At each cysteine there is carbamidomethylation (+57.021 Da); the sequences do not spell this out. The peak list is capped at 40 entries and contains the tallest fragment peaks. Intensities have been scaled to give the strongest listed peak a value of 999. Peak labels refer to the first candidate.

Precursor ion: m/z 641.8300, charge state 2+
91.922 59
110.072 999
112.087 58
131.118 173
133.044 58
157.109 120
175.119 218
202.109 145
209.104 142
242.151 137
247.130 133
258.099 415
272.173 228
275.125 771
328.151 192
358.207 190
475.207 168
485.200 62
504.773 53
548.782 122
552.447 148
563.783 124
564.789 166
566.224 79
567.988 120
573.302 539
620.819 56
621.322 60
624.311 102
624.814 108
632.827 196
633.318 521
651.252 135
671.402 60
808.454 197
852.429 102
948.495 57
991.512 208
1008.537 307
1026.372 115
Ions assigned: 175.119 = y1 +R | 272.173 = y2 +P | 671.402 = y6 | 808.454 = y7 +H | 1008.537 = y9 +AE | 504.773 = y9²⁺ | 573.302 = y10²⁺ +H | 275.125 = b2 +HH | 475.207 = b4 +AE | 157.109 = y1-H2O | 991.512 = y9-NH3 | 564.789 = y10-NH3²⁺ | 328.151 = b3-H2O | 247.130 = a2 | 632.827 = precursor-H2O²⁺ | 633.318 = precursor-NH3²⁺ | 209.104 = int(HA) | 110.072 = immonium H | 112.087 = immonium R-NH3
Call: HHAEHSVGRPR [99%]
Mods: none
Formula: C53H83N23O15
Bonds covered: 6 of 10
Protein match: Fibronectin (Fn1, P11276)
Protein's organism: Mus musculus
Precursor neutral mass: 1281.645 Da

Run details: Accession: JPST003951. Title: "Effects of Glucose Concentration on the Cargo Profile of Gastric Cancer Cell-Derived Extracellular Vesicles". The sample was taken from Mus musculus. EVs isolated from conditioned media of GAN-KP cells; proteins analysed by LC-MS/MS on a Q Exactive and searched against SwissProt Mus musculus. Conditions of this sample: strain: GAN-KP gastric cancer cells; material: extracellular vesicles from conditioned medium. The proteins were cleaved with trypsin. These spectra were measured on Q Exactive.